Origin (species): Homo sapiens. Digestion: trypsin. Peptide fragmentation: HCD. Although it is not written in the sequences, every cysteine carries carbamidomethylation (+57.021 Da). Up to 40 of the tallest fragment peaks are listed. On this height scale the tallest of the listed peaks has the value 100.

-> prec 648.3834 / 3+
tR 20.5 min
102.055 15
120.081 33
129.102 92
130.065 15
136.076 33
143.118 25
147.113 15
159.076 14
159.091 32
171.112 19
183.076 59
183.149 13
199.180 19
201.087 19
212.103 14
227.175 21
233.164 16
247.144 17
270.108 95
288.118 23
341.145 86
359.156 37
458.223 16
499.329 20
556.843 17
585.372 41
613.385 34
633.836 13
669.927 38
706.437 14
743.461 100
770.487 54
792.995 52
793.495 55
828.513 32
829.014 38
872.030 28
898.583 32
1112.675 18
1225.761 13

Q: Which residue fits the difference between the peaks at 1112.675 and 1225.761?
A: The two peaks differ by 113.086; this matches leucine or isoleucine (L/I), residue mass 113.084.

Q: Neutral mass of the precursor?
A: 1942.128 Da, calculated as (m/z − 1.00728) × 3.

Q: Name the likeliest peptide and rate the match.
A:
#1 [+42.0106]-SASAVFILDVKGKPLISR	0.99

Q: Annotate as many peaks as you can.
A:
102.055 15 [a1+]
120.081 33 [imm. F]
129.102 92 [n/a]
130.065 15 [n/a]
136.076 33 [n/a]
143.118 25 [int AV-CO]
147.113 15 [n/a]
159.076 14 [int AS]
159.091 32 [n/a]
171.112 19 [int AV]
183.076 59 [b2-H2O+]
183.149 13 [n/a]
199.180 19 [int IL-CO]
201.087 19 [b2+]
212.103 14 [n/a]
227.175 21 [int IL]
233.164 16 [n/a]
247.144 17 [int VF]
270.108 95 [b3-H2O+]
288.118 23 [b3+]
341.145 86 [b4-H2O+]
359.156 37 [b4+]
458.223 16 [b5+]
499.329 20 [y9++]
556.843 17 [y10++]
585.372 41 [y5+]
613.385 34 [y11++]
633.836 13 [n/a]
669.927 38 [y12++]
706.437 14 [n/a]
743.461 100 [y13++]
770.487 54 [y7+]
792.995 52 [y14++]
793.495 55 [y14++ iso1]
828.513 32 [y15++]
829.014 38 [y15++ iso1]
872.030 28 [y16++]
898.583 32 [y8+]
1112.675 18 [y10+]
1225.761 13 [y11+]